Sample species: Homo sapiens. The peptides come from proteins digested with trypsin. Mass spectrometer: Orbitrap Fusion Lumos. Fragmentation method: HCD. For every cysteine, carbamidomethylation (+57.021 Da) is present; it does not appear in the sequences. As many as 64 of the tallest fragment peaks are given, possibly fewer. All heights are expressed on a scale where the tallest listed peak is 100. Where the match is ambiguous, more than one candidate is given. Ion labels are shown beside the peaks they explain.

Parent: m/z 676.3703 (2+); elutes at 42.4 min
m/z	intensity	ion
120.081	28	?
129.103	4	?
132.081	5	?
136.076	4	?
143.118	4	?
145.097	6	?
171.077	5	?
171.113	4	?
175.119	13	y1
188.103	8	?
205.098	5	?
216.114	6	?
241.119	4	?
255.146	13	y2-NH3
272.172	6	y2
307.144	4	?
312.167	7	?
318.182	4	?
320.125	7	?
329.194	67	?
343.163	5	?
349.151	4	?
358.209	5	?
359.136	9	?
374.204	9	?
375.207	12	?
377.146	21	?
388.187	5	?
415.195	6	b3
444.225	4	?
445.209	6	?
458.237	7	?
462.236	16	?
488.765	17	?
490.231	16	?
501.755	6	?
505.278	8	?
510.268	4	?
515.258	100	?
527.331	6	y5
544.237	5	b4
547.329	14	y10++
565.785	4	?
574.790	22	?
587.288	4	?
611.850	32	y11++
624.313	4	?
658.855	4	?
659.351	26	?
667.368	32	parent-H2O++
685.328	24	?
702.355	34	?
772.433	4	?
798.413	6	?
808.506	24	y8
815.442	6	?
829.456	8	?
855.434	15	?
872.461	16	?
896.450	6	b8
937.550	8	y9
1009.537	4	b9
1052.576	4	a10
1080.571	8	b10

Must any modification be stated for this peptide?
No modification to report.

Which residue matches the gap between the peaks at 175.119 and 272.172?
A residue mass of 97.053, that of proline (P), matches the observed gap of 97.053.

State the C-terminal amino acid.
Residue: arginine (R).

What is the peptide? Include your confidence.
EEREPAIALAPR
Conf.: very high, 99%
Could also be: nothing close

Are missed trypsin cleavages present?
1 (after R3).

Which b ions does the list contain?
b3, b4, b8, b9 and b10.